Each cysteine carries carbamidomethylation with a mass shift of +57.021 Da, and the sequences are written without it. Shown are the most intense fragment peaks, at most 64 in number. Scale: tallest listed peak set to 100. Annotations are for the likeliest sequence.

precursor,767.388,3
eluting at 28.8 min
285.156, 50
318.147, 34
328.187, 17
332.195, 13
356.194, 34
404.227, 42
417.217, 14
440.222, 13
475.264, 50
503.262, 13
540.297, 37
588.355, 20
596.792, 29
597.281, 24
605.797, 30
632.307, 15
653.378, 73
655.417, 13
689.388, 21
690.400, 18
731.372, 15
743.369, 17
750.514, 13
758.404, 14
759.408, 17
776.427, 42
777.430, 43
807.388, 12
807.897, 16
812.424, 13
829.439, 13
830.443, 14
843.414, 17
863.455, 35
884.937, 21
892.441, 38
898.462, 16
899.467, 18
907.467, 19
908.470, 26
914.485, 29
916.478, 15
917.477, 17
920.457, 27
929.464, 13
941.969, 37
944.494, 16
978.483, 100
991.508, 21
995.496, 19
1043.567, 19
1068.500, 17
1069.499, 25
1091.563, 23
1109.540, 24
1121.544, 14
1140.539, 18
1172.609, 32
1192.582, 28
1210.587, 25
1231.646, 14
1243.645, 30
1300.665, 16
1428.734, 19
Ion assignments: 285.156 (b3), 328.187 (int VID), 356.194 (b4), 503.262 (b5), 632.307 (b6), 731.372 (b7), 743.369 (b15++), 807.897 (b16++), 843.414 (b17++), 884.937 (b18-H2O++), 899.467 (y18++), 920.457 (b19-H2O++), 929.464 (b19++), 944.494 (b9), 1043.567 (b10), 1172.609 (b11), 1243.645 (b12), 1300.665 (b13), 1428.734 (b14)
ID: GVQAFEVGRVEAGQGEATAVIDP
Confidence: 99%
Modifications: none; Formula: C99H158N28O35; Protein's organism: Myxococcus xanthus; Residues the ladder does not order: G1-Q3, G8-R9, T18-A19, V20-P23
Probably mixed in: KIQDTTAASLEACMSTIAGTAR/3 at m/z 766.05, with 404.227 (y4), 475.264 (y5), 758.404 (b7), 776.427 (y8), 829.439 (b8), 907.467 (y9), 916.478 (b9)

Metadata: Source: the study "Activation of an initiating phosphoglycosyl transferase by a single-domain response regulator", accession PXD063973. The sample is from Myxococcus xanthus DK 1622. Cleavage enzyme: trypsin. The instrument was Orbitrap Exploris 480, and the fragmentation method was HCD.